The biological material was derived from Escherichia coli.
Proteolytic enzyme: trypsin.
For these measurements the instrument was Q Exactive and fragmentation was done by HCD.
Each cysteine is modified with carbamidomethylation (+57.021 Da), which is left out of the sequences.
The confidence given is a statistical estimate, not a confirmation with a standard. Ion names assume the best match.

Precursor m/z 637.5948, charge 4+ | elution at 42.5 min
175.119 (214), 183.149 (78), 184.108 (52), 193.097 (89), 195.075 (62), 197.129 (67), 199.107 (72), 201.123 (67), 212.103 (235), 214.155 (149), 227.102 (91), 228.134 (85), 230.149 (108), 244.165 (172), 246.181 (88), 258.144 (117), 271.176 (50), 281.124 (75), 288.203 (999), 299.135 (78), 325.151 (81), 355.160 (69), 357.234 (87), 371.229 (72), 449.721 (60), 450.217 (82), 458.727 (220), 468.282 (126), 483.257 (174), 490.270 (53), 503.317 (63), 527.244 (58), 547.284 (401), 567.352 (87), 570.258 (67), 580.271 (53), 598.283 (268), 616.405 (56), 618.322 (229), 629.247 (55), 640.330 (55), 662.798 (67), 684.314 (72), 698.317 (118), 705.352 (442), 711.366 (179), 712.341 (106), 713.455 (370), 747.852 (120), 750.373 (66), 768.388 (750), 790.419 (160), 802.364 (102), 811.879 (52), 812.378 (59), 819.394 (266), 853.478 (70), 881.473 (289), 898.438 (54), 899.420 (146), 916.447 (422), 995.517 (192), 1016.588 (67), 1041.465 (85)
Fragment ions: [(246.18, "y2 +VK"), (503.32, "y4 +KE"), (616.41, "y5 +L"), (713.46, "y6 +P"), (357.23, "y6²⁺"), (197.13, "b2 +VP"), (570.26, "b9²⁺"), (712.34, "b12²⁺ +VQG"), (747.85, "b13²⁺ +A")]
ID: VPEQYQQEHVQGAINIPLKEVK
Confidence: high
PTMs: none | Molecular formula: C114H183N31O35 | Mass error: +0.3 ppm | Matched intensity: 11% | Cleavages seen: 8 of 21 | Protein: Thiosulfate sulfurtransferase PspE (pspE, P23857) | Neutral mass: 2546.350 Da